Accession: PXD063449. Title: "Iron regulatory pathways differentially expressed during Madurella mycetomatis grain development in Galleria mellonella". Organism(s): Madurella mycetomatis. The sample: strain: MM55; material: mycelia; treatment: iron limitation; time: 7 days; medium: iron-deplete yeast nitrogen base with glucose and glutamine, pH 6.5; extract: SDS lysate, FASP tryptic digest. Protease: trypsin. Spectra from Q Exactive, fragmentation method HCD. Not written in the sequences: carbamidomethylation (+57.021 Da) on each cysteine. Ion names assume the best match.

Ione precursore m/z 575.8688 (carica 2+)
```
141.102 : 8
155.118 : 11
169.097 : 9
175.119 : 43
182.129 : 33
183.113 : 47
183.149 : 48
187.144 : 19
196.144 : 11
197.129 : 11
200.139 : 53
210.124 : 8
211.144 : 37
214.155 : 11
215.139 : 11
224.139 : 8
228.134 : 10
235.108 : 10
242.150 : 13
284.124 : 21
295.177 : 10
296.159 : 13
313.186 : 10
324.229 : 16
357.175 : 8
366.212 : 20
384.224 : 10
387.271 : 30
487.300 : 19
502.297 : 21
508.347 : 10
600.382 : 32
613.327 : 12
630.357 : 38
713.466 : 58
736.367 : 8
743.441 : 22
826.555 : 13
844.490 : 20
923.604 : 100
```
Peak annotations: 175.12 y1; 200.14 a2; 210.12 b2-H2O; 228.13 b2; 324.23 int PII; 487.30 y4; 508.35 int PIILA; 600.38 y5; 713.47 y6; 826.56 y7; 923.60 y8
Best candidate: QVPIILAIQR
Match confidence: 0.99
Mods: none | Elemental formula: C53H95N15O13 | Calculated monoisotopic mass: 1149.7234 Da | Precursor mass error: -0.3 ppm | Intensity explained: 40%
Further peaks fit a co-eluting peptide: QLAAPADSETLQDLVR, charge 3, m/z 576.30; its peaks: 242.15 b2; 313.19 b3; 384.22 b4; 387.27 y3; 502.30 y4; 630.36 y5; 743.44 y6; 844.49 y7